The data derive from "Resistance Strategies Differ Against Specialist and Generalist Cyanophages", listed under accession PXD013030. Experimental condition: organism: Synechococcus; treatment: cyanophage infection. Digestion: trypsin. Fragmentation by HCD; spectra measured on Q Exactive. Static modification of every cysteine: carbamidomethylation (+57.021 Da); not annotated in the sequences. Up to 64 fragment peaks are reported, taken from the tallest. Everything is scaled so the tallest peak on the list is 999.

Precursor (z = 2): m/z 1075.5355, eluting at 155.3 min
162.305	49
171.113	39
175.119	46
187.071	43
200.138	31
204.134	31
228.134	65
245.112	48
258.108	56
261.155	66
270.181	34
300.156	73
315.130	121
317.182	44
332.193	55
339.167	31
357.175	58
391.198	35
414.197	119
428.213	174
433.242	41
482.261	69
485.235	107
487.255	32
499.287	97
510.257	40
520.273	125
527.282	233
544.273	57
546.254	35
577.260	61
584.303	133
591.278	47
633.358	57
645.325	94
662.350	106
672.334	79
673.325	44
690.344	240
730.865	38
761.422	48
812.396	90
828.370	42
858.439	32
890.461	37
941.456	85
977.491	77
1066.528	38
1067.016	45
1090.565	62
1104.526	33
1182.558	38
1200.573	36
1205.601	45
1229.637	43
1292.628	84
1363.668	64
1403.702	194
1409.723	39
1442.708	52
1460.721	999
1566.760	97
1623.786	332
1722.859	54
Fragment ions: none
Rank 1: no confident match
Neutral mass: 2149.056 Da